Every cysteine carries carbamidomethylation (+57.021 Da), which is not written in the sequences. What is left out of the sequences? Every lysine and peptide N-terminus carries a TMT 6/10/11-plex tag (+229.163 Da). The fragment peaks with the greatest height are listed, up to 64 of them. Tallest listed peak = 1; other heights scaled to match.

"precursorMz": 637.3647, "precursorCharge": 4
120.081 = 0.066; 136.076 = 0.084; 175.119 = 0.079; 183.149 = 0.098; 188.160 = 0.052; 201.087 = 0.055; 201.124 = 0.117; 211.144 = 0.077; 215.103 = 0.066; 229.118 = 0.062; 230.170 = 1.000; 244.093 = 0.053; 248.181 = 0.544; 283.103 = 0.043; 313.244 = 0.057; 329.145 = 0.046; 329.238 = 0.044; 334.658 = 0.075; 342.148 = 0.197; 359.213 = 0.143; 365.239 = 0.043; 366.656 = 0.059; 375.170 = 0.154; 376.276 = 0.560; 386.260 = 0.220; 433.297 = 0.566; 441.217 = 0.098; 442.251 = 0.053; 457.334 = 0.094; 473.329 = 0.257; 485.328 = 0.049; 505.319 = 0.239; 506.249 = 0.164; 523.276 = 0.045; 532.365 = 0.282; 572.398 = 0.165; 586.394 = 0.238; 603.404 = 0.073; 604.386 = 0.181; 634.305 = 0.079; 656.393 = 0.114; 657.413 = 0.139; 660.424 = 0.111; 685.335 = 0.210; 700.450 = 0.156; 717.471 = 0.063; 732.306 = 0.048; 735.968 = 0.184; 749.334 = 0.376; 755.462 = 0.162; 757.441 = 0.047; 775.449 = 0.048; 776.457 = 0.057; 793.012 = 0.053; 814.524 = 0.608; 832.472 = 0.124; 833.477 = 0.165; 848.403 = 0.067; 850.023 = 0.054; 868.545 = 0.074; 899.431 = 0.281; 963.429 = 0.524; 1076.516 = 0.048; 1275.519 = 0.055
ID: EM[Oxidation]QDVDLAEVKPLVEK 99%
PTMs: oxidation on M2
Elemental formula: C104[13C]12H195N22[15N]3O35S
Precursor mass error: +0.6 ppm
Intensity explained: 52%
Cleavages seen: 14 of 15
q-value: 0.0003
Matched peaks: tag ion at 230.17; b1 at 359.21; y1 at 376.28; b2-CH4SO at 442.25; y2 at 505.32; b2 at 506.25; y6^2+ at 586.39; y3 at 604.39; b3 at 634.31; int. AEVK at 657.41; b4-CH4SO at 685.34; y8^2+ at 700.45; y4 at 717.47; b4-NH3 at 732.31; y9^2+ at 735.97; b4 at 749.33; y5 at 814.52; b5 at 848.40; y11^2+ at 850.02; b6-CH4SO at 899.43; b6 at 963.43; b7 at 1076.52

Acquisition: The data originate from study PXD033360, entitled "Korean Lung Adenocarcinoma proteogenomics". Sample species: Homo sapiens. Recorded for this sample: material: lung tissue; clinical group: never-smoker lung adenocarcinoma without EGFR or ALK alteration; extract: tryptic peptides, high-pH reversed-phase fraction, global proteome; fraction: 5. Cleaved with trypsin. MS2 spectra: HCD, acquired on Q Exactive.